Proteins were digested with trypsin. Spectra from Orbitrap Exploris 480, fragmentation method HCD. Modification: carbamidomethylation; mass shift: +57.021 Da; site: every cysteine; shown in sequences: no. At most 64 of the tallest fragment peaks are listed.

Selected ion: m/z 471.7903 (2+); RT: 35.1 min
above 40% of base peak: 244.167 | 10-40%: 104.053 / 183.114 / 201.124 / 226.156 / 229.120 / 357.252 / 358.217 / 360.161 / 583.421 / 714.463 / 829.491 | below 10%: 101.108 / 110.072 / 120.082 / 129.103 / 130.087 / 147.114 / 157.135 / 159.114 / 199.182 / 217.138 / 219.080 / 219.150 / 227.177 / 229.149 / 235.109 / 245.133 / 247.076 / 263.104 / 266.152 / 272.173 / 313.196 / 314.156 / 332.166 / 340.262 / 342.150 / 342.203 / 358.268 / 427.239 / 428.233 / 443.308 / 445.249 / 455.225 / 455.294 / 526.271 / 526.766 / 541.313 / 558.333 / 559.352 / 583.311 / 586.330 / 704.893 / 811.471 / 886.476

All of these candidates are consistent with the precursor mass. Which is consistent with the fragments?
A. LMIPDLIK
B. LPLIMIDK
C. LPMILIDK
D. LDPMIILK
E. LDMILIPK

Choose E, LDMILIPK.

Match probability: 0.99
Matched peaks: 147.114 is y1, 244.167 is y2, 357.252 is y3, 583.421 is y5, 714.463 is y6, 829.491 is y7, 229.120 is b2, 360.161 is b3, 586.330 is b5, 129.103 is y1-H2O, 130.087 is y1-NH3, 226.156 is y2-H2O, 342.150 is b3-H2O, 201.124 is a2, 332.166 is a3, 558.333 is a5, 199.182 is IL-CO internal, 217.138 is MI-CO internal, 219.080 is DM-CO internal, 227.177 is IL internal, 245.133 is MI internal, 247.076 is DM internal, 340.262 is ILI internal, 358.217 is MIL internal, 101.108 is immonium K, 104.053 is immonium M